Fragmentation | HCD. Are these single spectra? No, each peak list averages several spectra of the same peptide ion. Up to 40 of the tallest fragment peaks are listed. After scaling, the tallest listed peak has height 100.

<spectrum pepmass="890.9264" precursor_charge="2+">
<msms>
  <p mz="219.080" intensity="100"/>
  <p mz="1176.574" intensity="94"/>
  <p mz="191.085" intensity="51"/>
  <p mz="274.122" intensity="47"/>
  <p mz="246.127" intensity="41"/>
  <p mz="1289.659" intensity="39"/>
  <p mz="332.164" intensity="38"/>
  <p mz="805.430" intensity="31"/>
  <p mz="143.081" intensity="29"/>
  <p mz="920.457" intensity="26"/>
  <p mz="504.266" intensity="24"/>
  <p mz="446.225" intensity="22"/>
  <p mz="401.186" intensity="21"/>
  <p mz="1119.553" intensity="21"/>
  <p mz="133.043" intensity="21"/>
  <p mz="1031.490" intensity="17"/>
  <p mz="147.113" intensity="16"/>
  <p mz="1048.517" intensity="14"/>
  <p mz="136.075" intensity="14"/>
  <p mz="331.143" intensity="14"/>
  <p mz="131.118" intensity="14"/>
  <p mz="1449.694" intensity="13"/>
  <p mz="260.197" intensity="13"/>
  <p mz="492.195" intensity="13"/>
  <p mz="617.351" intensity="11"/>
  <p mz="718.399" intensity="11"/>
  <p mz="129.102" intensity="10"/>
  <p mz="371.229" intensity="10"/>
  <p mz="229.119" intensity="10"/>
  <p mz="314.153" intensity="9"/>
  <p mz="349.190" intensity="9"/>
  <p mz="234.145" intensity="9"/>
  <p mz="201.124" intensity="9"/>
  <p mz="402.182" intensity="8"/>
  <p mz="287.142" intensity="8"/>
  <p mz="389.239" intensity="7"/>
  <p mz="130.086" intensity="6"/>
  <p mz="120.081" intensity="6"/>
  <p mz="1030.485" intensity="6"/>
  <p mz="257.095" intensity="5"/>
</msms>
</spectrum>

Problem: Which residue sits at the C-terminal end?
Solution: That is lysine (K).

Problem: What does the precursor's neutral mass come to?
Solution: 1779.838 Da, found by subtracting 1.00728 from the m/z and multiplying the difference by 2.

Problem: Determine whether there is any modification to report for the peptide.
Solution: Yes. Mods: carbamidomethylation on C4.

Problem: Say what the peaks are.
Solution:
y1	147.11
y2	260.20
y3	389.24
y4	504.27
y5	617.35
y6	718.40
y7	805.43
y8	920.46
y9	1048.52
y10	1119.55
y11	1176.57
y12	1289.66
y13	1449.69
b2	219.08
b3	332.16
b4	492.20
y1-H2O	129.10
y1-NH3	130.09
y3-H2O	371.23
y9-NH3	1031.49
b3-H2O	314.15
a2	191.09
int LD-CO	201.12
int LD	229.12
int LC[+57.0215]-CO	246.13
int LC[+57.0215]	274.12
int C[+57.0215]LG	331.14
int C[+57.0215]LGA	402.18
imm C(cam)	133.04

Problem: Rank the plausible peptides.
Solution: SMLC[+57.0215]LGAQDSTLDEIK
Confidence in the match: 99%

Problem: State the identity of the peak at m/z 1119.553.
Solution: m/z 1119.553 is identified as y10, representing the last 10 residues (AQDSTLDEIK), charge 1+.

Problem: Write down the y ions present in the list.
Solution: y1, y2, y3, y4, y5, y6, y7, y8, y9, y10, y11, y12 and y13.

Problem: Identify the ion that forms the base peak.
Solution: The peak at m/z 219.080 is b2: the first 2 residues (SM), charge 1+.